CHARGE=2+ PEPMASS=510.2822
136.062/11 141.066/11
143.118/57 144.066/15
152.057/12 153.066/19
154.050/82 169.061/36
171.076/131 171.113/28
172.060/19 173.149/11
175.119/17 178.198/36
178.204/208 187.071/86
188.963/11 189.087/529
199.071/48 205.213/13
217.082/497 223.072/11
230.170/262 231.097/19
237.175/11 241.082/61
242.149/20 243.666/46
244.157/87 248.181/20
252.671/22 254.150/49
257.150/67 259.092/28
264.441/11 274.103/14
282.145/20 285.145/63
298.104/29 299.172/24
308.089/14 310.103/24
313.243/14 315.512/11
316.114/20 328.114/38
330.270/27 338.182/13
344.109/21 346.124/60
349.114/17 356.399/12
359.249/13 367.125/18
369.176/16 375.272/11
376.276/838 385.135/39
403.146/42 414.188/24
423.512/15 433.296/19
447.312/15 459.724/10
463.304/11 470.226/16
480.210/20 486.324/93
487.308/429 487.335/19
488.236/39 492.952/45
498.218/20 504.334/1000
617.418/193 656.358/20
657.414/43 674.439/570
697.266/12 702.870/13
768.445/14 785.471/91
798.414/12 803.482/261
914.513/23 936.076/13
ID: SEEGLQK[TMT6plex] - 0.98
PTMs: a TMT 6/10/11-plex tag on K7
Calculated monoisotopic mass: 1018.5498 Da
Precursor error: +0.1 ppm
Matched intensity: 78%
Backbone bonds with an ion: 5 of 6
Protein's organism: Mus musculus
Peaks accounted for: 143.118: int(GL-28), 169.061: int(EG-18), 171.113: int(GL), 187.071: int(EG), 189.087: a2, 199.071: b2-18, 217.082: b2, 230.170: intact tag, 231.097: int(EE-28), 241.082: int(EE-18), 242.149: int(LQ), 259.092: int(EE), 298.104: int(EEG-18), 299.172: int(GLQ), 316.114: int(EEG), 328.114: b3-18, 346.124: b3, 359.249: y1-17, 376.276: y1, 385.135: b4-18, 403.146: b4, 486.324: y2-18, 487.308: y2-17, 498.218: b5-18, 504.334: y2, 617.418: y3, 657.414: y4-17, 674.439: y4, 785.471: y5-18, 803.482: y5, 914.513: y6-18

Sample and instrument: The biological source of the sample is Mus musculus. Sample conditions: run type: fraction series; material: liver; genotype: Hlcs floxed; time: 24 h fasted; tmt mix: eGFP-injected control and iCre-injected Hlcs liver knockout; fraction: 17. The proteins had been digested by trypsin. MS/MS on Orbitrap Fusion Lumos, fragmentation by HCD.